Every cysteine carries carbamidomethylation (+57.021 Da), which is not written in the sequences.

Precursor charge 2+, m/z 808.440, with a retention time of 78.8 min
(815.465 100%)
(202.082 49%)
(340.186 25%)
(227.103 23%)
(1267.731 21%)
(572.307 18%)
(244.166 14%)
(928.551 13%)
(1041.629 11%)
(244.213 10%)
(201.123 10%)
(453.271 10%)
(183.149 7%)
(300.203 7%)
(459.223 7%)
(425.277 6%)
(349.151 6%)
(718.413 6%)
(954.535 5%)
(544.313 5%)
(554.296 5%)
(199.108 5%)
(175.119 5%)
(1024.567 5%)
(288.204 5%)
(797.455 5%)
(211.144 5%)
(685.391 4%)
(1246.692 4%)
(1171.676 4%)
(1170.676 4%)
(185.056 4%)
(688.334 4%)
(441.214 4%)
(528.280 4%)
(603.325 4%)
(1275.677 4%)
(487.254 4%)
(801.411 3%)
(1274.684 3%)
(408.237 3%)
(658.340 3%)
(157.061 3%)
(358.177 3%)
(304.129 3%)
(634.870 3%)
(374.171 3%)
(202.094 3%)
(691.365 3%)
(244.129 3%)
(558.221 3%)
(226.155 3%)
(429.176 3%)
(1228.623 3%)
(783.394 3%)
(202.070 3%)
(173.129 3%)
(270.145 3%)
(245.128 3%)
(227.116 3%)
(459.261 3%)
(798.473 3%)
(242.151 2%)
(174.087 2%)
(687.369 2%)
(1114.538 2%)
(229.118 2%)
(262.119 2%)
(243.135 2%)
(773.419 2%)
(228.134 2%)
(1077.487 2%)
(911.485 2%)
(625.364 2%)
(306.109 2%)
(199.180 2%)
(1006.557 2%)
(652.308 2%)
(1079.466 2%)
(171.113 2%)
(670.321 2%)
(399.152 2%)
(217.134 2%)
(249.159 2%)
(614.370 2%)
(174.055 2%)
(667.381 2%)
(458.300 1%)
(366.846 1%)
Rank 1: SNFPELLPPYTLPK
Estimated probability: 99%
Other candidates: nothing close
Mods: none
Formula: C78H118N16O21
Share of listed intensity explained: 69%
Protein: Uncharacterized protein (EHI_170450, A0A8U0WPC3)
Location: 138-151
Species: Entamoeba histolytica
Measured neutral mass: 1614.865 Da
Order not shown by the fragments: S1-N2, P9-Y10, T11-L12, P13-K14
Annotation:
a2 174.09
int. LP-CO 183.15
b2-NH3 185.06
int. PE-CO 199.11
b2 202.08
int. LP 211.14
int. FP-CO 217.13
y2-H2O 226.16
int. PE 227.10
int. EL 243.14
y2 244.17
int. FP 245.13
int. NF 262.12
int. PEL 340.19
b3 349.15
int. PPY 358.18
int. FPE 374.17
y7++ 408.24
b4-NH3 429.18
int. PELL 453.27
y4 458.30
int. PPYT 459.22
int. FPEL 487.25
b5-NH3 558.22
int. PPYTL 572.31
y11-H2O++ 625.36
b6-H2O 670.32
b6 688.33
y6 718.41
a7 773.42
y7-H2O 797.46
b7 801.41
y7 815.47
y8 928.55
y9 1041.63
y10 1170.68
y10 M+1 1171.68
y11 1267.73

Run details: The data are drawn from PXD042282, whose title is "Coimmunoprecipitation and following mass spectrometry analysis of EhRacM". The sample is from Entamoeba histolytica HM-1:IMSS. DSP crosslinking, anti-HA agarose immunoprecipitation, HA-peptide elution; SP3 cleanup, reduction/alkylation, on-bead trypsin digestion; nanoLC C18 reverse-phase, Orbitrap Fusion Lumos DDA with HCD; Mascot/Scaffold search. Experimental condition: strain: HM-1:IMSS; material: trophozoites; genotype: HA-EhRacM overexpression; treatment: DSP crosslinking; medium: BIS medium; extract: anti-HA co-immunoprecipitation eluate. Proteins were digested with trypsin. Instrument: Orbitrap Fusion Lumos.